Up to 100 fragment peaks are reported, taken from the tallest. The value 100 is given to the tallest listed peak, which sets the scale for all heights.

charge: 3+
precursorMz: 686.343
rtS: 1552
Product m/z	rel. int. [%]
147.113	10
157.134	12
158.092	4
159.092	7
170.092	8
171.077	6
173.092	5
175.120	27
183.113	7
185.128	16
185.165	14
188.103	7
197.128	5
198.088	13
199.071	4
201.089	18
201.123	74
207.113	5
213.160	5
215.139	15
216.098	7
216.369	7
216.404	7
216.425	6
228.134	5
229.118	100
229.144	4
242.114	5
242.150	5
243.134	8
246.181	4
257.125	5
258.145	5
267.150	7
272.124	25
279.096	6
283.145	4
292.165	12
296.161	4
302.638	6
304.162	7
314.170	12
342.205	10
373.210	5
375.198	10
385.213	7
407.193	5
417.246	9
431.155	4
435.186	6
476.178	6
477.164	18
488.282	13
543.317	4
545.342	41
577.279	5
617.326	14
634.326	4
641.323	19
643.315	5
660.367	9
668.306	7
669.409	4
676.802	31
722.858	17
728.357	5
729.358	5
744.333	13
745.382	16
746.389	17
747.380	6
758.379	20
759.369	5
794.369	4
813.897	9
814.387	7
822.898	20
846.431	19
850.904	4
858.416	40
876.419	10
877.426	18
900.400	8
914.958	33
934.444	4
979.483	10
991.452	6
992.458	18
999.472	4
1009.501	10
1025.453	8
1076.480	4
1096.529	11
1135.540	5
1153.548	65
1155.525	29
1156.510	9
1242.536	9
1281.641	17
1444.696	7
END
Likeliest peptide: VEIAEAYKGSYGEDLREK [firm]
Mods: none | Chemical formula: C90H141N23O32 | Calculated monoisotopic mass: 2056.0113 Da | Matched intensity: 58% | Protein match: Annexin (EmuJ_000041200, A0A087VWP5) | Residues: 58-75 | Taxon: Echinococcus multilocularis
Identified fragments:
229.118	b2
201.123	a2
1153.548	y10
545.342	y4
858.416	y15++
914.958	y16++
272.124	internal AEA
758.379	y13++
822.898	y14++
846.431	y7
641.323	y11++
201.089	internal AE
992.458	y8-NH3
1281.641	y11
722.858	y12++
185.128	internal IA
215.139	internal EI-CO
314.170	internal EIA
157.134	internal IA-CO
292.165	internal YK
1096.529	y9
147.113	y1
979.483	y17++
342.205	b3
1009.501	y8
813.897	y14-H2O++
660.367	y5
243.134	internal EI
1444.696	y12
814.387	y14-NH3++
435.186	internal AEAY
173.092	internal AE-CO
1135.540	y10-H2O
577.279	y10++
258.145	y2-H2O
296.161	internal EIA-H2O

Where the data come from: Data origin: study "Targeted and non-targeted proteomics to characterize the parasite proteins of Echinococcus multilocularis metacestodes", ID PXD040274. The analysed material came from Echinococcus multilocularis. Sample details: material: metacestode vesicle tissue; method: nanoLC C18, Q Exactive, data-dependent label-free. Digested with trypsin. Fragmentation was carried out by HCD.